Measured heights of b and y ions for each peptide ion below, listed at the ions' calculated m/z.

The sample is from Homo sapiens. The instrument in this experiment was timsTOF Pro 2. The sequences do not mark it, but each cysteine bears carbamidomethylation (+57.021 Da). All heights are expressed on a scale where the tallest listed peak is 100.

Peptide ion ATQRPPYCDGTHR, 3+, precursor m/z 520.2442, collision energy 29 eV
1) 277.656 = 33 <b5^2>
2) 293.141 = 32 <y5^2>
3) 373.156 = 76 <y6^2>
4) 413.226 = 28 <y3>
5) 457.252 = 39 <b4>
6) 470.247 = 36 <y4>
7) 503.214 = 26 <y8^2>
8) 551.740 = 41 <y9^2>
9) 554.305 = 6 <b5>
10) 573.753 = 40 <b10^2>
11) 585.274 = 100 <y5>
12) 629.791 = 35 <y10^2>
13) 693.820 = 57 <y11^2>
14) 744.344 = 44 <y12^2>
15) 745.305 = 38 <y6>
16) 814.421 = 18 <b7>
17) 908.368 = 16 <y7>
18) 1089.478 = 13 <b9>
19) 1102.474 = 20 <y9>

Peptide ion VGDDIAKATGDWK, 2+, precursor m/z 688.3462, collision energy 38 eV
1) 272.124 = 42 <b3>
2) 333.192 = 72 <y2>
3) 387.151 = 53 <b4>
4) 448.219 = 42 <y3>
5) 500.235 = 29 <b5>
6) 505.241 = 31 <y4>
7) 571.272 = 72 <b6>
8) 606.288 = 56 <y5>
9) 677.325 = 49 <y6>
10) 770.404 = 100 <b8>
11) 805.420 = 25 <y7>
12) 871.452 = 29 <b9>
13) 876.457 = 19 <y8>
14) 928.473 = 7 <b10>
15) 989.541 = 43 <y9>
16) 1043.500 = 94 <b11>
17) 1104.568 = 72 <y10>
18) 1219.595 = 13 <y11>
19) 1229.580 = 68 <b12>
20) 1276.617 = 36 <y12>

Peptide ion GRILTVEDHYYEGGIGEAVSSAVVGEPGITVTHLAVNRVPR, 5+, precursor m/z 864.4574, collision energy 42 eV
1) 440.298 = 35 <b4>
2) 581.844 = 35 <y10^2>
3) 592.807 = 41 <b10^2>
4) 631.378 = 31 <y11^2>
5) 674.338 = 20 <b11^2>
6) 681.902 = 27 <y12^2>
7) 738.859 = 39 <b12^2>
8) 766.955 = 19 <y14^2>
9) 767.370 = 20 <b13^2>
10) 769.457 = 31 <b7>
11) 795.881 = 34 <b14^2>
12) 815.481 = 70 <y15^2>
13) 852.423 = 42 <b15^2>
14) 880.002 = 32 <y16^2>
15) 880.934 = 29 <b16^2>
16) 884.484 = 33 <b8>
17) 908.513 = 100 <y17^2>
18) 945.455 = 30 <b17^2>
19) 958.047 = 32 <y18^2>
20) 980.974 = 67 <b18^2>
21) 1007.581 = 77 <y19^2>
22) 1021.543 = 18 <b9>
23) 1030.508 = 25 <b19^2>
24) 1043.100 = 70 <y20^2>
25) 1074.024 = 34 <b20^2>
26) 1086.616 = 30 <y21^2>
27) 1117.540 = 45 <b21^2>
28) 1130.132 = 45 <y22^2>
29) 1153.058 = 32 <b22^2>
30) 1162.680 = 9 <y10>
31) 1184.606 = 17 <b10>
32) 1202.593 = 14 <b23^2>
33) 1347.669 = 9 <b11>
34) 1476.712 = 15 <b12>